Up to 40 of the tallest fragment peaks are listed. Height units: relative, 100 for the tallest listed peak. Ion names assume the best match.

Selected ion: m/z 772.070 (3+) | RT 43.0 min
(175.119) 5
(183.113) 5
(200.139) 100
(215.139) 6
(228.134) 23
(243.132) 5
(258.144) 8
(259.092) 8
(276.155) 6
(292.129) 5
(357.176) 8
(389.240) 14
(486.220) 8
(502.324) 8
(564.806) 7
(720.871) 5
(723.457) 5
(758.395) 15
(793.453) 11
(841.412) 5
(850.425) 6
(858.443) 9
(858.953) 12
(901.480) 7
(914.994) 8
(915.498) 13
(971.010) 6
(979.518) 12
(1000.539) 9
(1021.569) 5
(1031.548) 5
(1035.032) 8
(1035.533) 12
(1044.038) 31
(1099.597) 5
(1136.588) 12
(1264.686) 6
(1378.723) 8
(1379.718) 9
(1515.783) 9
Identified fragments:
mz,ion
200.14,a2
215.14,internal IT
228.13,b2
243.13,internal LE
258.14,y2-H2O
259.09,internal EE
276.16,y2
292.13,internal YQ
357.18,b3
389.24,y3
486.22,b4
502.32,y4
758.40,y12++
793.45,y6
914.99,y15++
915.50,y15++ iso1
971.01,y16-NH3++
979.52,y16++
1035.03,y17-H2O++
1035.53,y17-NH3++
1044.04,y17++
1136.59,y9
1264.69,y10
1378.72,y11
1379.72,y11 iso1
1515.78,y12
Peptide candidates:
#1 (cam)-GLEEITVHNKDEVYQILEK	70%

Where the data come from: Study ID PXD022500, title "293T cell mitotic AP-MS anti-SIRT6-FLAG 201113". The sample was sourced from Homo sapiens. The sample: strain: HEK293T; material: cells; treatment: paclitaxel (mitotic arrest); time: mitosis; medium: DMEM with 10% fetal bovine serum; extract: anti-FLAG immunoprecipitation, in-gel digest. The sample was digested using trypsin. Instrument used: Q Exactive HF. Fragmentation used: HCD.